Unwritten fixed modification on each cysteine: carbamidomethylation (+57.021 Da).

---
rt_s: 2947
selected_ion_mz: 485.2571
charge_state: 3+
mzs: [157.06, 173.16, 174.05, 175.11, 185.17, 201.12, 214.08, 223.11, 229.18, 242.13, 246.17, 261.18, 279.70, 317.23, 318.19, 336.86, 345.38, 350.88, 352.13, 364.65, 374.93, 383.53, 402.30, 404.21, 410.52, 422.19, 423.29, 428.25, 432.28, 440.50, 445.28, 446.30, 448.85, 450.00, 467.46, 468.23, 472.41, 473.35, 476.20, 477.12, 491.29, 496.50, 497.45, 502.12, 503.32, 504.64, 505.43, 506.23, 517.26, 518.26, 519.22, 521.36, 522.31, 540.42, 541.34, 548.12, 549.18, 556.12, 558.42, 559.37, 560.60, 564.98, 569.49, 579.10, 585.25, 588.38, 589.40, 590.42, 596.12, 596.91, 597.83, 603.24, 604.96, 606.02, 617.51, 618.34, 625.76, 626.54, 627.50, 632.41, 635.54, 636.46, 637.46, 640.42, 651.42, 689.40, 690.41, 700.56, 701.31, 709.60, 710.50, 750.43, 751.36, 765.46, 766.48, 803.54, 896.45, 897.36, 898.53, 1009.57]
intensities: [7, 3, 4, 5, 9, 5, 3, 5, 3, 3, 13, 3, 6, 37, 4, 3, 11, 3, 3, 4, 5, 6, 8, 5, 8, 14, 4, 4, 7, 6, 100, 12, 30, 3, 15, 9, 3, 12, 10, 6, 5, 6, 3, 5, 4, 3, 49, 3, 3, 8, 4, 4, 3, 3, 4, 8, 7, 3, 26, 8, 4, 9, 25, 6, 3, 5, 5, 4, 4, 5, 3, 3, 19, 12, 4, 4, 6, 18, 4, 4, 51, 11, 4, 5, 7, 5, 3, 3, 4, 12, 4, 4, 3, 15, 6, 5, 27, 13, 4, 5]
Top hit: NVHTLAEMLQAAR (99%)
Modified residues: none; Monoisotopic mass: 1452.7507 Da; Mass error: -0.9 ppm; Bond coverage: 7 of 12; Residues the ladder does not order: N1-V2, H3-E7
Interpreted peaks: y(1) = 175.11; b(2) = 214.08; y(2)-NH3 = 229.18; y(2) = 246.17; y(3) = 317.23; y(6)²⁺ = 345.38; y(4) = 445.28; y(4)+i = 446.30; b(8)²⁺ = 448.85; b(9)²⁺ = 505.43; y(5)-NH3 = 541.34; y(5) = 558.42; y(5)+i = 559.37; b(10)²⁺ = 569.49; b(11)²⁺ = 604.96; y(6) = 689.40; y(6)+i = 690.41; b(7) = 765.46; b(7)+i = 766.48; b(8) = 896.45; b(8)+i = 897.36; b(9) = 1009.57

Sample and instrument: Source organism: Cutibacterium granulosum DSM 20700. Digest: trypsin. MS instrument: Orbitrap Fusion Lumos | fragmentation: CID. Fragments were measured at unit resolution, so match them within 0.5 m/z.